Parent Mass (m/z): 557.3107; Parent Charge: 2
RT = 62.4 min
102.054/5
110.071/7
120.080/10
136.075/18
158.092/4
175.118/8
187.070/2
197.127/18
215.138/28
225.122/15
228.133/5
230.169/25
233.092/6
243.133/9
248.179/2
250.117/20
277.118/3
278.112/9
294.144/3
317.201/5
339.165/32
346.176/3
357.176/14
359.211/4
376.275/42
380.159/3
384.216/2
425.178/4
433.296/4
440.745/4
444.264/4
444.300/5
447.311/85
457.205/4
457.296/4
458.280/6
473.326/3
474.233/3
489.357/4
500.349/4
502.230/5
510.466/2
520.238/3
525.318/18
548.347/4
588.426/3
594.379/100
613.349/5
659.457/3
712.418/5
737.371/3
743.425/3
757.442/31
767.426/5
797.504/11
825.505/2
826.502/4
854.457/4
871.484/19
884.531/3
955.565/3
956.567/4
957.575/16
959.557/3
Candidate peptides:
- ELNYFAK(+229.16) [near certain]
Modified residues: a TMT 6/10/11-plex tag on K7 | Chemical formula: C50[13C]4H81N10[15N]O14 | Mass error: -0.0 ppm | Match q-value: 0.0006 | Source protein: Phosphoglycerate kinase (PGK1, A0ABI7VS88) | Precursor neutral mass: 1112.607 Da | Order taken from the database: E1-L2
Marked peaks:
102.054	a1
120.080	immonium F
136.075	immonium Y
215.138	a2
225.122	b2-H2O
228.133	int LN
230.169	tag ion
243.133	b2
250.117	int NY-CO
278.112	int NY
339.165	b3-H2O
357.176	b3
376.275	y1
425.178	int NYF
447.311	y2
502.230	b4-H2O
520.238	b4
594.379	y3
757.442	y4
854.457	y5-NH3
871.484	y5

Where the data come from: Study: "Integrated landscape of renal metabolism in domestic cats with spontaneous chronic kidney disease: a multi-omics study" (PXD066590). Organism: Felis catus. Proteins were digested with trypsin. Instrument: Orbitrap Fusion Lumos.